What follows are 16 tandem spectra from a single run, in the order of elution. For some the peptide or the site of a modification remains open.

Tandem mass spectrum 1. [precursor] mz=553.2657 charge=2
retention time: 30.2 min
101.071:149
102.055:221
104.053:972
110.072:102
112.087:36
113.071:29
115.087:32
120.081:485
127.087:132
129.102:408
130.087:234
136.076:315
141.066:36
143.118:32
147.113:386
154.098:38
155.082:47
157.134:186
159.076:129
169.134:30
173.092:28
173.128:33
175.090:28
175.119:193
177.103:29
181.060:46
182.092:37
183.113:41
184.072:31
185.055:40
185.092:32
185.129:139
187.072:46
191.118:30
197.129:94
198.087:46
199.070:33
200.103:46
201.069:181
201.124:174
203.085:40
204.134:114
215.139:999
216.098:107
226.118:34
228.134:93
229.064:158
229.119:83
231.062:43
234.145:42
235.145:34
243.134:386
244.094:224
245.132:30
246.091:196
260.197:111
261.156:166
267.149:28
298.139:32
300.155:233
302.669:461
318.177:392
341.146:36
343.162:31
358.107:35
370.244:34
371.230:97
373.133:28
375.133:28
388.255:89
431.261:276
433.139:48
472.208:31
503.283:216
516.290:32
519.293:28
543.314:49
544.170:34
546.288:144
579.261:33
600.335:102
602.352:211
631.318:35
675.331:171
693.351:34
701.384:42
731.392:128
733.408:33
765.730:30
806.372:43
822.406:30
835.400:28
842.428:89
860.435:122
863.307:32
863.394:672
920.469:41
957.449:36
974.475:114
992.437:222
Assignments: -
Leading candidate: no confident match

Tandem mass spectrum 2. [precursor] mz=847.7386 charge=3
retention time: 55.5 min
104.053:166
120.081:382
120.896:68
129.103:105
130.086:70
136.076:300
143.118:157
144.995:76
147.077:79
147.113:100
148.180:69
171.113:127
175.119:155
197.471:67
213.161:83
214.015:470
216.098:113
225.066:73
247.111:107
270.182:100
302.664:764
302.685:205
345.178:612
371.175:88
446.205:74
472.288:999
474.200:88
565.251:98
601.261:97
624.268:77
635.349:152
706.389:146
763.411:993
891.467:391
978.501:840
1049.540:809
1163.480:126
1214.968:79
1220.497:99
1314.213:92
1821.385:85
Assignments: 472.288 y4, 763.411 y7, 978.501 y9, 1049.540 y10, 891.467 y8, 120.081 F immonium, 136.076 Y immonium, 104.053 M immonium, 143.118 int(GL-CO), 175.119 y1, 635.349 y5, 706.389 y6, 171.113 int(GL), 1163.480 b10, 216.098 int(SQ), 1220.497 b11
Leading candidate: MPDDRESNFAGTGLASQGAYPTVR via the M+1 peak
Confidence: 0.90
Other possibilities: nothing close
Backbone bonds with an ion: 10 of 23

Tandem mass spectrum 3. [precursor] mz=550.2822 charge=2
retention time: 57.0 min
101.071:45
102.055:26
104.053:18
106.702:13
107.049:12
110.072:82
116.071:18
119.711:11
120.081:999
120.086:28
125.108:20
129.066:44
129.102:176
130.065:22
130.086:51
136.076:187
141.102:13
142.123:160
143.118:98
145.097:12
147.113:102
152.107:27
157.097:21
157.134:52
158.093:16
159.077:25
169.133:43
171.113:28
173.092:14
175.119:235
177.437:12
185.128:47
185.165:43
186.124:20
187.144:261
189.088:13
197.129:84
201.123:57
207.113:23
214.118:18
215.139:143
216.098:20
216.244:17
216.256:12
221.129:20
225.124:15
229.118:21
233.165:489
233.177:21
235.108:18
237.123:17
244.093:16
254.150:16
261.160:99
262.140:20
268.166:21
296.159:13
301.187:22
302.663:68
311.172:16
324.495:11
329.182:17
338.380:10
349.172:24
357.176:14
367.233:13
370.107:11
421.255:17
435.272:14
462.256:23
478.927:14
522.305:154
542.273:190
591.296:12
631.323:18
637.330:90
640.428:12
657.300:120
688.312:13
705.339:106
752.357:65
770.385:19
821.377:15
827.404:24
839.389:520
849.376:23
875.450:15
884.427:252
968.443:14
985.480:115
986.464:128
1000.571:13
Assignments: 120.081 F immonium, 187.144 a2, 884.427 y8, 175.119 y1, 542.273 y4, 136.076 Y immonium, 215.139 b2, 657.300 y5, 985.480 y9, 143.118 int(GI-CO), 197.129 b2-H2O, 201.123 int(ID-CO), 171.113 int(GI), 159.077 int(TG), 827.404 y7, 301.187 a4, 229.118 int(ID), 216.098 int(TGG), 770.385 y6, 329.182 b4, 254.150 b3-H2O, 311.172 b4-H2O, 158.093 y1-NH3, 968.443 y9-NH3
Leading candidate: ITGGIDGYFR via the M+1 peak
Confidence: 0.99
Other possibilities: nothing close
Backbone bonds with an ion: 7 of 9

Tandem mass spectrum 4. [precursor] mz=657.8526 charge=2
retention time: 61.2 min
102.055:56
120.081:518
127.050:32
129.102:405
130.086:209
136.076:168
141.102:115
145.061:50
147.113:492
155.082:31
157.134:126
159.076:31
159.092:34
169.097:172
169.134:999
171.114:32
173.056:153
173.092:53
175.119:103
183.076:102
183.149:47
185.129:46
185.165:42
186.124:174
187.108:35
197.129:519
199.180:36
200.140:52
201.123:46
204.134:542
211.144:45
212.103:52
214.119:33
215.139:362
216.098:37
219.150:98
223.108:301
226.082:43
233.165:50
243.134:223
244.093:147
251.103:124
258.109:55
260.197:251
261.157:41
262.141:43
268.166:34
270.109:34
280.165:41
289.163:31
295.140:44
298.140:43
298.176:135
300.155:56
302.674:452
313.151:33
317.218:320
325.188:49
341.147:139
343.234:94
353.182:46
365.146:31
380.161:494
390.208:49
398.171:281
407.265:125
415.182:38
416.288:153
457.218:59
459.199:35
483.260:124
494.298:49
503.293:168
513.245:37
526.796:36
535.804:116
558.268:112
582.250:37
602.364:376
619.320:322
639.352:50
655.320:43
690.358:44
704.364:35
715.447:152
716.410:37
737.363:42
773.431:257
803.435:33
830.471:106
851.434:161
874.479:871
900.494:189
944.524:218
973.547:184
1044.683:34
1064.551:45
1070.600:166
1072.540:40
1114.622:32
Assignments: 874.479 y8, 204.134 y2, 147.113 y1, 129.102 y1-H2O, 602.364 y5, 317.218 y3, 773.431 y7, 130.086 y1-NH3, 973.547 y9, 186.124 y2-H2O, 1070.600 y10, 416.288 y4, 173.056 b2, 244.093 b3, 341.147 b4, 298.176 int(PVT), 535.804 y10^2, 457.218 int(GNWV), 145.061 a2, 226.082 b3-H2O, 655.320 int(PVTGNW), 280.165 int(PVT-H2O), 216.098 a3, 716.410 y6, 526.796 y10-H2O^2, 187.108 y2-NH3, 459.199 int(TGNW), 159.092 W immonium, 268.166 int(APV), 313.151 a4
Leading candidate: GDAPVTGNWVLGK via the M+1 peak
Confidence: 0.99
Other possibilities: nothing close
Backbone bonds with an ion: 11 of 12

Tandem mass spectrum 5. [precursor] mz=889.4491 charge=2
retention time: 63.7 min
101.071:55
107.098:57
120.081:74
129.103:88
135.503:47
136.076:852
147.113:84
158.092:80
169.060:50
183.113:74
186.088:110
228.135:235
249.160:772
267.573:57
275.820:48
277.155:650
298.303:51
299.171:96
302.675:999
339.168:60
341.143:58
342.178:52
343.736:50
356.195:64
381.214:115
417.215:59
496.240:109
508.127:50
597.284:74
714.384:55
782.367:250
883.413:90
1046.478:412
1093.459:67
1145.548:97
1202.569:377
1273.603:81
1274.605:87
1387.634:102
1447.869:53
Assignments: 136.076 Y immonium, 249.160 a2, 277.155 b2, 1046.478 y9, 1202.569 y11, 782.367 y7, 228.135 int(LN), 381.214 y3, 186.088 int(NA), 496.240 y4, 1145.548 y10, 299.171 int(LNA), 883.413 y8, 129.103 y1-H2O, 1274.605 y12 13C, 147.113 y1, 1273.603 y12, 158.092 int(NA-CO), 597.284 y5, 356.195 int(LNAG), 714.384 b7-NH3, 101.071 Q immonium, 342.178 int(NAGV)
Leading candidate: LYLNAGVYTGQTDYAK via the M+1 peak
Confidence: 0.99
Other possibilities: nothing close
Backbone bonds with an ion: 11 of 15

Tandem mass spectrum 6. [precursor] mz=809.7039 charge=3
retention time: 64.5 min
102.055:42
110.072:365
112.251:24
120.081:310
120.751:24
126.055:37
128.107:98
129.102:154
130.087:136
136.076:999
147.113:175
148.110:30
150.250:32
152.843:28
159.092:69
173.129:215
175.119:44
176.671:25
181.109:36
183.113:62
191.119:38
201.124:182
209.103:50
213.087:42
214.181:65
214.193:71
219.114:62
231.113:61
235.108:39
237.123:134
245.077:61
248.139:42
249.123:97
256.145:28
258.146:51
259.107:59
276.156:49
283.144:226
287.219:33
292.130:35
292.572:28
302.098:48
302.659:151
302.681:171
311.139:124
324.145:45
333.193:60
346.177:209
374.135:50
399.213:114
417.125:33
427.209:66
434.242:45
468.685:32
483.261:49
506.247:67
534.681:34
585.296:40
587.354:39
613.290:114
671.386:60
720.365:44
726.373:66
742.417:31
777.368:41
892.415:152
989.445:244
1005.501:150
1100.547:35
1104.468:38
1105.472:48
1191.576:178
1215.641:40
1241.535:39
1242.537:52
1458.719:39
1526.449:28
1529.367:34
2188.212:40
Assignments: 136.076 Y immonium, 110.072 H immonium, 120.081 F immonium, 989.445 y9, 173.129 a2, 346.177 b3-H2O, 201.124 b2, 147.113 y1, 129.102 y1-H2O, 130.087 y1-NH3, 311.139 y5^2, 506.247 y4, 219.114 int(FA), 183.113 b2-H2O, 1242.537 y11 13C, 258.146 y2-H2O, 276.156 y2, 1105.472 y10 13C, 102.055 E immonium, 213.087 int(PD), 777.368 y7, 1241.535 y11, 191.119 int(FA-CO), 1104.468 y10
Leading candidate: VTYFAGPDGYIHDPDGVDTEEK via the M+2 peak
Confidence: 0.90
Other possibilities: nothing close
Backbone bonds with an ion: 9 of 21

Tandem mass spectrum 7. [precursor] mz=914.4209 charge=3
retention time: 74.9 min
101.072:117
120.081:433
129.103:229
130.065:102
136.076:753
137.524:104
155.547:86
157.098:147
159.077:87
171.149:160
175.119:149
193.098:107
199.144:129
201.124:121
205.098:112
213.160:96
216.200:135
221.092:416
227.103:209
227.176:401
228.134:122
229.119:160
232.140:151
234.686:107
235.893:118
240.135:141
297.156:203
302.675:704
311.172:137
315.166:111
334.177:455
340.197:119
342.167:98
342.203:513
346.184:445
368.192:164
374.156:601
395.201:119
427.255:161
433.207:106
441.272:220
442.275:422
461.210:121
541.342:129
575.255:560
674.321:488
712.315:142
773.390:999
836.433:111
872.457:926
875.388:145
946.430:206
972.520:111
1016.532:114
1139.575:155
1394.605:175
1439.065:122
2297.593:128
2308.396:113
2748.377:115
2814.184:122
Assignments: 773.390 y7, 872.457 y8, 136.076 Y immonium, 575.255 y5, 674.321 y6, 334.177 b3, 346.184 y3, 221.092 b2, 232.140 y2, 175.119 y1, 311.172 int(PGGV), 461.210 y4, 193.098 a2
Leading candidate: GYIYMTPEEGDENGPGGVVVVNDNGR via the M+3 peak
Confidence: 0.45
Other possibilities: GYIYMTPEEGDEN(deam)GPGGVVVVNDNGR via the M+2 peak, 0.45

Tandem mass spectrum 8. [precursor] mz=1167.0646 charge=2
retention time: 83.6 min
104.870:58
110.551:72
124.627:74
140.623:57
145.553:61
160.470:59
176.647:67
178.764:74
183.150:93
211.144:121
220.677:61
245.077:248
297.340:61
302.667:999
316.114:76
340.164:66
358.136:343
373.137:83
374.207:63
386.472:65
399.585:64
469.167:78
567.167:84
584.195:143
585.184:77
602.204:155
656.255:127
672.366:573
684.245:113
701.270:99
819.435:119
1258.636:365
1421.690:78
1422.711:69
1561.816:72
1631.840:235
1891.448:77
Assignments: 672.366 y6, 1258.636 y11, 358.136 int(AGND), 245.077 b2, 1631.840 y14, 602.204 b6, 584.195 b6-H2O, 211.144 int(PI), 819.435 y7, 684.245 b7-NH3, 701.270 b7, 183.150 int(PI-CO), 373.137 b4, 1421.690 y12, 469.167 b5-H2O, 585.184 b6-NH3, 316.114 b3, 340.164 int(PNQ), 374.207 int(PIY)
Leading candidate: DEAGNDVPIYPENVFPNQSVK via the M+1 peak
Confidence: 0.90
Other possibilities: nothing close
Backbone bonds with an ion: 9 of 20

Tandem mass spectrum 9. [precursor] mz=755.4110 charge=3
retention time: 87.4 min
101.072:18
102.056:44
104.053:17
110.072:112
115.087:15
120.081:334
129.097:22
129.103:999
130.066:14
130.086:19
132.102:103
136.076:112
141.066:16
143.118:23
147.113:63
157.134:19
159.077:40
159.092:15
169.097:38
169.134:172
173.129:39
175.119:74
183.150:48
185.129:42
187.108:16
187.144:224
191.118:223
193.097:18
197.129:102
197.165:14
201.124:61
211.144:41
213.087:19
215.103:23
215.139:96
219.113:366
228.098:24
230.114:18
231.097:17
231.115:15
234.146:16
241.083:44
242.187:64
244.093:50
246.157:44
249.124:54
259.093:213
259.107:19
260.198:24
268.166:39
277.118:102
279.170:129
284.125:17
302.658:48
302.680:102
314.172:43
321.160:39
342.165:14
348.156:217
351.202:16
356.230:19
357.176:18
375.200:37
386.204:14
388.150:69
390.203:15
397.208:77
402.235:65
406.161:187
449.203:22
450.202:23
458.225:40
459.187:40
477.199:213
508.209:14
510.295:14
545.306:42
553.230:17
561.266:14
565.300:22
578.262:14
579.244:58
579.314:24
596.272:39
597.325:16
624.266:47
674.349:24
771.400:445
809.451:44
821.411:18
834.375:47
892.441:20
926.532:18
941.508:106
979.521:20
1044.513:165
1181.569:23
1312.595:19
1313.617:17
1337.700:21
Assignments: 1044.513 y9, 110.072 H immonium, 175.119 y1, 242.187 b2, 834.375 y7, 246.157 y2, 102.056 E immonium, 211.144 b4-NH3^2, 375.200 y3, 1181.569 y10, 104.053 M immonium, 159.092 W immonium, 561.266 y5
Leading candidate: LKPVAELSIMHPISWADEAR via the M+1 peak
Confidence: 0.70
Other possibilities: nothing close

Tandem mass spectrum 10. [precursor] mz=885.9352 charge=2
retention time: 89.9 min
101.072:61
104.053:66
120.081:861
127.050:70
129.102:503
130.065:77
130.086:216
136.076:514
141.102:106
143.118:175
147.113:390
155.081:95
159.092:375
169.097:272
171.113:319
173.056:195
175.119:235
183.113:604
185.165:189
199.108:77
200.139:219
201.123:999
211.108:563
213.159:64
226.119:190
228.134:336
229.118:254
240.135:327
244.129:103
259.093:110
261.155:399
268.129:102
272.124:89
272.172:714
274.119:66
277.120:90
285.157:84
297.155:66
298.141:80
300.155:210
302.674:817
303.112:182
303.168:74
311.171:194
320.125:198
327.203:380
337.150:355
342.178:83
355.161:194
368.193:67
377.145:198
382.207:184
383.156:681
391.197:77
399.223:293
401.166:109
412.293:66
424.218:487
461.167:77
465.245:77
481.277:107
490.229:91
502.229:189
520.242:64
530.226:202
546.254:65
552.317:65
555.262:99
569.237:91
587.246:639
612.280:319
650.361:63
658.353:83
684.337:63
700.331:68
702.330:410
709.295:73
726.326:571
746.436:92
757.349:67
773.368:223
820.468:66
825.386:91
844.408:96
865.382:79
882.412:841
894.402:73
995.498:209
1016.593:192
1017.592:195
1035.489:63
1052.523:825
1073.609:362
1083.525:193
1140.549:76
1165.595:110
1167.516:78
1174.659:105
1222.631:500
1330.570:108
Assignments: 201.123 a2, 120.081 F immonium, 882.412 y8, 1052.523 y10, 383.156 b4-H2O, 587.246 b6-H2O, 726.326 y6, 211.108 b2-H2O, 136.076 Y immonium, 129.102 y1-H2O, 1222.631 y12, 424.218 y3, 261.155 y2, 147.113 y1, 327.203 int(GLGV), 228.134 int(GLG), 612.280 y5, 171.113 int(GL), 229.118 b2, 130.086 y1-NH3, 995.498 y9, 530.226 b5-H2O, 320.125 int(GDF), 377.145 int(GDFG), 173.056 int(GD), 303.112 int(NGM), 143.118 int(GL-CO), 1165.595 y11, 401.166 b4, 244.129 y2-NH3, 268.129 b3-H2O, 555.262 y4, 825.386 y7, 272.124 int(VGD), 865.382 y8-NH3, 1140.549 b12-H2O, 709.295 y6-NH3, 700.331 b7-H2O, 757.349 b8-H2O, 104.053 M immonium, 1035.489 y10-NH3
Leading candidate: EVGDFGLGLGVNGMYNK via the M+1 peak
Confidence: 0.99
Other possibilities: nothing close
Backbone bonds with an ion: 14 of 16

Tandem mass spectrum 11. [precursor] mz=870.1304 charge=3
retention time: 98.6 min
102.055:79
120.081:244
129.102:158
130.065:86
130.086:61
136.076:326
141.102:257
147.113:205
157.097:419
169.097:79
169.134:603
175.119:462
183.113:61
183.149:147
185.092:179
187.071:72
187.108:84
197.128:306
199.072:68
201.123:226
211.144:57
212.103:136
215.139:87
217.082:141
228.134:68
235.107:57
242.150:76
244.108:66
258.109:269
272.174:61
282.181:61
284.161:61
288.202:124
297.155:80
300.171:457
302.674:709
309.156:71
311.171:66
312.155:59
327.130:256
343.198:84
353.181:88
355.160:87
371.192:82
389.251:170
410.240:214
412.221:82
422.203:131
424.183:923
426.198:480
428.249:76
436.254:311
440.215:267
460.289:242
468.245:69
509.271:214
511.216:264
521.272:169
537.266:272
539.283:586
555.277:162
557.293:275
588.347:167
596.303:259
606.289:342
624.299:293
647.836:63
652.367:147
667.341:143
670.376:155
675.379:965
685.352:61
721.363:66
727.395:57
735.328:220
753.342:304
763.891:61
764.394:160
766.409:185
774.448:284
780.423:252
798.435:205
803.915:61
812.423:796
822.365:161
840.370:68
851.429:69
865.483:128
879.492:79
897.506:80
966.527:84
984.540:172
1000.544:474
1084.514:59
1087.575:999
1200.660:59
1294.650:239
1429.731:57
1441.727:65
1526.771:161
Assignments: 1087.575 y10, 675.379 y6, 424.183 int(PPGGD), 812.423 y16^2, 169.134 int(PV-CO), 539.283 b6-H2O, 1000.544 y9, 175.119 y1, 157.097 int(SP-CO), 436.254 y8^2, 197.128 int(PV), 774.448 y7, 557.293 b6, 537.266 int(PPGGDI), 258.109 b3, 440.215 b5-H2O, 327.130 int(PGGD), 780.423 b9-H2O, 460.289 y4, 201.123 int(LS), 798.435 b9, 185.092 int(SP), 984.540 b11, 389.251 y3, 588.347 y5, 1526.771 y15, 764.394 y15^2 13C, 670.376 b7, 652.367 b7-H2O, 217.082 int(SE), 212.103 int(PGG), 288.202 y2, 353.181 b4-H2O, 215.139 int(TL), 187.108 int(SV), 966.527 b11-H2O, 343.198 a4, 371.192 b4, 412.221 int(PVSQ), 897.506 b10, 879.492 b10-H2O, 102.055 a1, 169.097 int(SV-H2O), 242.150 int(GAL), 187.071 b2, 309.156 int(PPGG), 199.072 int(SE-H2O), 228.134 int(GAV), 763.891 y15^2, 284.161 int(VSP), 183.113 int(LS-H2O), 803.915 y16-NH3^2, 1200.660 y11, 727.395 b8, 1429.731 y14
Leading candidate: EGALSVIGAVSPPGGDISEPVSQATLR via the M+1 peak
Confidence: 0.99
Other possibilities: nothing close
Backbone bonds with an ion: 22 of 26

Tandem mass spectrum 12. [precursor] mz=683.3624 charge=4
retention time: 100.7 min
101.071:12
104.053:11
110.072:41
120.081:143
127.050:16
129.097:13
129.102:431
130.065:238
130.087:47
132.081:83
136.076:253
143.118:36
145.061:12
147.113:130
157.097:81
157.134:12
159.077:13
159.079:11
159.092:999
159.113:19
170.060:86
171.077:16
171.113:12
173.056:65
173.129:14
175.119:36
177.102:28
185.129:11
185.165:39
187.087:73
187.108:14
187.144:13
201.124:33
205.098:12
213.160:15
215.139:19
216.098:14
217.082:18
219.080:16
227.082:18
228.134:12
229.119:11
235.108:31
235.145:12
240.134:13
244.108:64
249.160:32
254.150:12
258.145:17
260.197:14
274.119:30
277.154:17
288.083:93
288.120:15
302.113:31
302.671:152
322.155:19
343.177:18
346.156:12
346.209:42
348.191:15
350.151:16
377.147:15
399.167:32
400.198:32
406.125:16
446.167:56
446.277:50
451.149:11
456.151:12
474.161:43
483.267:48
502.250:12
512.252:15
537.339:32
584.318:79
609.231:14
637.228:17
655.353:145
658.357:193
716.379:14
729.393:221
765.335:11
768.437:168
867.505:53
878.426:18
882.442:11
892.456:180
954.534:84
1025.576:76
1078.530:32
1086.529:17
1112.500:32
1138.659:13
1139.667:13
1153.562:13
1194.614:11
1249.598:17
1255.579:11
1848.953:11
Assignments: 159.092 W immonium, 129.102 a2, 136.076 Y immonium, 768.437 y7, 655.353 y6, 120.081 F immonium, 147.113 y1, 954.534 y9, 157.097 b2, 584.318 y5, 1025.576 y10, 244.108 int(WG), 867.505 y8, 483.267 y4, 130.087 y1-NH3, 346.209 y3, 110.072 H immonium, 185.165 int(VL-CO), 143.118 int(AV-CO), 249.160 int(YL-CO), 400.198 b4, 177.102 int(GF-CO), 159.113 int(SV-CO), 343.177 b3, 277.154 int(YL), 258.145 y2-NH3, 213.160 int(VL), 348.191 int(YLA), 288.120 int(GTE), 187.108 int(SV), 159.077 int(GT), 1139.667 y11 13C, 1138.659 y11, 101.071 Q immonium, 157.134 int(LA-CO), 205.098 int(GF), 171.113 int(AV), 228.134 int(GAV), 185.129 int(LA)
Leading candidate: GVWGFNGTERPGAVYLASVLATHAQK via the M+1 peak
Confidence: 0.70
Other possibilities: GVWGFN(deam)GTERPGAVYLASVLATHAQK, 0.30

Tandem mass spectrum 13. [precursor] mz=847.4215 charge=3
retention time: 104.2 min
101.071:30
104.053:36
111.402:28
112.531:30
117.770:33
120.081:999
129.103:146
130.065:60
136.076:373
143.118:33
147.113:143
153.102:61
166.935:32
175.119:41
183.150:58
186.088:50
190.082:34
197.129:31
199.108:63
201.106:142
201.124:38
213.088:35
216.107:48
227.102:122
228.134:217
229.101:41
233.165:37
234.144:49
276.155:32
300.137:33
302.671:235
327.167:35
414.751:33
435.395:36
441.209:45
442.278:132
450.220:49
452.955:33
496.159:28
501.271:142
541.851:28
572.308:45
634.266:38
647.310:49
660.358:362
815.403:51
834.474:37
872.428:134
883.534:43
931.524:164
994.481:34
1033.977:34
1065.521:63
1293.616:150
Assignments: 120.081 F immonium, 136.076 Y immonium, 660.358 y6, 228.134 b2, 1293.616 y12, 129.103 y1-H2O, 147.113 y1, 201.106 int(PM-CO), 199.108 int(PT), 1065.521 y10, 815.403 b7, 186.088 int(NA), 450.220 y4, 647.310 y12^2, 234.144 y2, 441.209 int(NPTQ), 229.101 int(PM), 201.124 int(IS), 634.266 int(PMANGY), 104.053 M immonium, 327.167 int(PTQ), 994.481 y9, 300.137 int(PMA), 101.071 Q immonium
Leading candidate: INPTQNFVNAFPMANGYPISESK via the M+1 peak
Confidence: 0.85
Other possibilities: nothing close
Backbone bonds with an ion: 9 of 22

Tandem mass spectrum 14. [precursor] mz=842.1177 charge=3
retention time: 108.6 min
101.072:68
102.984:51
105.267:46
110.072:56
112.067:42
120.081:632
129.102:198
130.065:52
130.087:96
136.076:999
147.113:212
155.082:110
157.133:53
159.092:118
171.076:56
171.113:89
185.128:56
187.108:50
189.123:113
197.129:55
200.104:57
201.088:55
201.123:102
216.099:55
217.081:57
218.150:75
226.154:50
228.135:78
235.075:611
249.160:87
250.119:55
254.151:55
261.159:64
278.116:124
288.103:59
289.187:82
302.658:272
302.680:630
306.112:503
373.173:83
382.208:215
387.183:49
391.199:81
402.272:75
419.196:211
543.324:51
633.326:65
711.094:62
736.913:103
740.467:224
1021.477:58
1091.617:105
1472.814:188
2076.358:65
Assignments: 120.081 F immonium, 235.075 b2, 306.112 b3, 382.208 int(PGVQ), 147.113 y1, 419.196 b4, 129.102 y1-H2O, 1472.814 y15, 278.116 a3, 155.082 int(PG), 1091.617 y11, 736.913 y15^2, 201.123 y2-NH3, 130.087 y1-NH3, 171.113 int(AV), 373.173 int(DSAV), 289.187 y3, 391.199 a4, 228.135 int(VQ), 402.272 y4, 218.150 y2, 101.072 Q immonium, 288.103 b3-H2O, 171.076 b2-CH4SO, 110.072 H immonium, 185.128 int(AL), 254.151 int(PGV), 157.133 int(AL-CO)
Leading candidate: M(ox)SALLDSAVFPGVQGGPLEHVIAAK via the M+1 peak
Confidence: 0.90
Other possibilities: nothing close
Backbone bonds with an ion: 9 of 24

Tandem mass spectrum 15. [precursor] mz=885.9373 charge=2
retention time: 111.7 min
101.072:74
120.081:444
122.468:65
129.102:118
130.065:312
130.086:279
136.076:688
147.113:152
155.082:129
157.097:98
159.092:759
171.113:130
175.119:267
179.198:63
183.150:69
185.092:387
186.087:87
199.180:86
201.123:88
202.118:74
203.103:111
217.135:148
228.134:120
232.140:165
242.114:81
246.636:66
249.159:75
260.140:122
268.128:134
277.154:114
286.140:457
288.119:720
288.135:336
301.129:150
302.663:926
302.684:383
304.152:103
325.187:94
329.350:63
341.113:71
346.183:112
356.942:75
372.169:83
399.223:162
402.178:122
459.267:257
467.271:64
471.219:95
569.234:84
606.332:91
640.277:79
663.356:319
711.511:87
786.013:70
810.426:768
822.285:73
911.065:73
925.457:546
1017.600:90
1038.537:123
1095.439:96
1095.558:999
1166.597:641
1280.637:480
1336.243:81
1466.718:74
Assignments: 1095.558 y10, 810.426 y7, 159.092 W immonium, 1166.597 y11, 925.457 y8, 1280.637 y12, 286.140 b3-H2O, 120.081 F immonium, 185.092 b2-H2O, 288.135 int(TW), 663.356 y6, 175.119 y1, 459.267 y4, 232.140 y2, 301.129 int(WN), 171.113 int(GL), 1038.537 y9, 402.178 int(TWN), 260.140 int(TW-CO), 228.134 int(LN), 346.183 y3, 203.103 b2, 304.152 b3, 606.332 y5, 186.087 int(NA), 372.169 int(WNA), 1466.718 y13
Leading candidate: TTTWNAGLDFGFLNGR via the M+1 peak
Confidence: 0.99
Other possibilities: nothing close
Backbone bonds with an ion: 14 of 15

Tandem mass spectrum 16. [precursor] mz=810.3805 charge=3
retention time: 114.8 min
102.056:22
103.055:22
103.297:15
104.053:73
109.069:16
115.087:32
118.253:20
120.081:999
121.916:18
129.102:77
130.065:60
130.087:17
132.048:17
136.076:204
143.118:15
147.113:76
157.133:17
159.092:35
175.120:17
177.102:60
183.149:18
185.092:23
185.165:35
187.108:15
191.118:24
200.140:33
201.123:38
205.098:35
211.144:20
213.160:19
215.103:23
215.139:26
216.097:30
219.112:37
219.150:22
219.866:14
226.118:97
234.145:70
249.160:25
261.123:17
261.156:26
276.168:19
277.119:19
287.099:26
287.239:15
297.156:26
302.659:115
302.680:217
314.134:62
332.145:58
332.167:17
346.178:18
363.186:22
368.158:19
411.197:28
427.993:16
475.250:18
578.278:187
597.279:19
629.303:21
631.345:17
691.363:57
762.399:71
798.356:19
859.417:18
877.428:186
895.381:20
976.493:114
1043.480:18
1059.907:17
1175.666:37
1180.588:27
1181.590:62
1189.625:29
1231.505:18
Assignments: 120.081 F immonium, 578.278 y5, 877.428 y8, 976.493 y9, 226.118 int(PQ), 129.102 y1-H2O, 147.113 y1, 762.399 y7, 234.145 y2, 1181.590 y11 13C, 177.102 int(FG-CO), 691.363 y6, 201.123 int(IS), 219.112 b2, 159.092 W immonium, 205.098 int(FG), 216.097 int(SQ), 411.197 int(PQAN), 1180.588 y11, 297.156 int(APQ), 287.099 int(GND), 191.118 a2, 215.103 int(VD), 102.056 E immonium, 363.186 y3, 629.303 b6, 597.279 int(PQANW), 798.356 b7-NH3, 1231.505 b11-NH3, 859.417 y8-H2O, 130.087 y1-NH3, 187.108 int(VD-CO)
Leading candidate: FAPQANWGNDFGFVDAISQESK via the M+1 peak
Confidence: 0.90
Other possibilities: FAPQANWGN(deam)DFGFVDAISQESK, 0.05
Backbone bonds with an ion: 11 of 21

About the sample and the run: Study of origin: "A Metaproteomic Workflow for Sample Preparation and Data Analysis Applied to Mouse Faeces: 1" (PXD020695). Methodological study of metaproteomics on mouse faeces, assessing sample preparation (with or without low speed centrifugation to remove debris) and data analysis strategies such as metagenome-derived versus single-organism databases and one- versus two-step searches. Metaproteome results are compared with metagenome taxonomy and function. Experimental condition: organism: mouse gut metagenome; material: faeces. Proteolysis was carried out with trypsin. Run on Q Exactive HF, fragmented with HCD.